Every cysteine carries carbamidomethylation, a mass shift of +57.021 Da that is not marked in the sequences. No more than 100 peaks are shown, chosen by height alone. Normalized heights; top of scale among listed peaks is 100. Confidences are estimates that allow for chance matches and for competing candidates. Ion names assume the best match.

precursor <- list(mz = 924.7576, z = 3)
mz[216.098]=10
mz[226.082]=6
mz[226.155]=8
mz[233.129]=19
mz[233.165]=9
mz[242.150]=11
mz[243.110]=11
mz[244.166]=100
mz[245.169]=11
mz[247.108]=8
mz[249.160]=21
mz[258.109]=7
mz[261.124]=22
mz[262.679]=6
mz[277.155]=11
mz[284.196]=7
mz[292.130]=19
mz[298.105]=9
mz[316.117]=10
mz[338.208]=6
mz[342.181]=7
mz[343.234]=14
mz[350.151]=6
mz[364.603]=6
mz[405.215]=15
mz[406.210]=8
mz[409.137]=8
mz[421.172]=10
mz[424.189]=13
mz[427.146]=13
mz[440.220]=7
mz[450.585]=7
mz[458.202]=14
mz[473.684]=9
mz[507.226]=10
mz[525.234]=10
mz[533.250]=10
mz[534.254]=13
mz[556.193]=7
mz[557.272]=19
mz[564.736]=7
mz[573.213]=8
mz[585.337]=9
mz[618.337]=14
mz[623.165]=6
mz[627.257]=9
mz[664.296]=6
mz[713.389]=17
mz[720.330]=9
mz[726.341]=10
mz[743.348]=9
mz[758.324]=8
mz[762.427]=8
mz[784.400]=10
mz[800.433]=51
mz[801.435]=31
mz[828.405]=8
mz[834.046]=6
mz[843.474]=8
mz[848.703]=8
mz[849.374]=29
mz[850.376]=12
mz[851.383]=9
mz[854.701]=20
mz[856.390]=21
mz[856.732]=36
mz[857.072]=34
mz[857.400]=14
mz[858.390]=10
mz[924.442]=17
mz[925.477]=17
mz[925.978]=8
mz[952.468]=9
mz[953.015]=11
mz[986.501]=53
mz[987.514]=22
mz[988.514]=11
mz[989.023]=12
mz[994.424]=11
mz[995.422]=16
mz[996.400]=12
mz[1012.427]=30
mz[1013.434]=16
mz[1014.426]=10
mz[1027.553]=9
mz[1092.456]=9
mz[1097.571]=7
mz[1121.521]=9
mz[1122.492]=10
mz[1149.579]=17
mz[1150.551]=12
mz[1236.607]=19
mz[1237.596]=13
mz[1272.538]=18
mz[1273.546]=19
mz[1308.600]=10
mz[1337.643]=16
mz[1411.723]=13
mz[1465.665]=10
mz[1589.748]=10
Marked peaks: y2 +PK 244.166, y3 +V 343.234, y5 +NQ 585.337, y6 +Q 713.389, y7 +S 800.433, y8 +W 986.501, y9 +Y 1149.579, y10 +S 1236.607, y11 +T 1337.643, b2 +IY 277.155, b3 +Q 405.215, b4 +E 534.254, b6 +GE 720.330, b7 +E 849.374, b8 +Y 1012.427, b10 +PY 1272.538, y2-H2O 226.155, b8-H2O 994.424, b9-NH3 1092.456, a2 249.160, internal-EGE-H2O 298.105, internal-EGE 316.117, internal-NQV 342.181, internal-YQE 421.172, internal-YPY 424.189, internal-SQNQ 458.202, internal-PYYT 525.234, y2 iso1 245.169, y7 iso1 801.435, b7 iso1 850.376, b7 iso2 851.383, y8 iso1 987.514, y8 iso2 988.514, b8 iso1 1013.434, b10 iso1 1273.546
Best hit: IYQEGEEYPYYTSYWSQNQVPK, confident, 99%
Modifications: none
Chemical formula: C129H174N28O41
Matched intensity: 48%
Bonds covered: 16 of 21
Source protein: Arylphorin-like (LOC113516215, A0ABM3N0F0)
Protein positions: 678-699
Organism: Galleria mellonella
Precursor neutral mass: 2771.251 Da
Residues whose order the peaks leave open: I1-Y2, G5-E6, P9-Y10, N18-Q19, P21-K22

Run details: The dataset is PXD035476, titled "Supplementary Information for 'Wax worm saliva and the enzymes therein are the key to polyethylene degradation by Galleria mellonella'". This sample is of Galleria mellonella origin. The protein sample was treated with trypsin for digestion. Instrument for these spectra: Q Exactive HF.